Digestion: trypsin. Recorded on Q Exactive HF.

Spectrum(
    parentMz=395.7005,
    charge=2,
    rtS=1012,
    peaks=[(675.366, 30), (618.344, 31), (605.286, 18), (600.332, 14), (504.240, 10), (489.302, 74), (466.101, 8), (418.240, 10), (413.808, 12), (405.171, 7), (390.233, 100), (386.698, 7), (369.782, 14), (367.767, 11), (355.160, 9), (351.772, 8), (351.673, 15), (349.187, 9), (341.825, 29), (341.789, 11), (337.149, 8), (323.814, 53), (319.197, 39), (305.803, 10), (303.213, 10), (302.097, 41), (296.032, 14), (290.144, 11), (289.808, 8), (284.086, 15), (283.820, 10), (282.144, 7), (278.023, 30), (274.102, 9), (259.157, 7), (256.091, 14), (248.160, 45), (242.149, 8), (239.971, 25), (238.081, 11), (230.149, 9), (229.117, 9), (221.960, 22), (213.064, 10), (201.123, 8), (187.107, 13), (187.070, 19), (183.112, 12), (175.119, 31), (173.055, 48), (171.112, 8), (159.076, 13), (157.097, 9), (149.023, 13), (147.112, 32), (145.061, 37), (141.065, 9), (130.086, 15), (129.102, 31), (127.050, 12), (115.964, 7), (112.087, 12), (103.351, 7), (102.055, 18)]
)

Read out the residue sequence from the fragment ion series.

From precursor m/z 395.7005 and charge 2+, the neutral mass comes to 789.386 Da.

y ions, from the C-terminus, starting at water plus a proton (19.018):
y1 147.112: +128.094 = K
y2 248.160: +101.048 = T
y3 319.197: +71.037 = A
y4 390.233: +71.036 = A
y5 489.302: +99.069 = V
y6 618.344: +129.042 = E
y7 675.366: +57.022 = G
From the end of the y ladder to the whole peptide (MH+): 115.03 = a mass that would fit D

b ladder, starting at 1.007 for a proton, read from the N-terminus:
b2 173.055: +172.048 = a gap consistent with D + G
b3 302.097: +129.042 = E

Result: (115.03 Da)GEVAATK, incomplete where a mass is shown.

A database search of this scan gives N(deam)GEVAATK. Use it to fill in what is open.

N(deam) accounts for the 115.03 gap (calc. 115.027).
Peptide mass: 789.387 Da (calculated).

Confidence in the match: very high, 99%
Peak labels: 147.11: y1+, 248.16: y2+, 319.20: y3+, 390.23: y4+, 489.30: y5+, 618.34: y6+, 675.37: y7+, 173.06: b2+, 302.10: b3+, 129.10: y1-H2O+, 130.09: y1-NH3+, 230.15: y2-H2O+, 187.11: y4-NH3++, 600.33: y6-H2O+, 284.09: b3-H2O+, 145.06: a2+, 274.10: a3+, 386.70: parent-H2O++, 159.08: GE-CO internal, 171.11: VA internal, 187.07: GE internal, 201.12: EV-CO internal, 229.12: EV internal, 242.15: VAA internal, 102.06: immonium E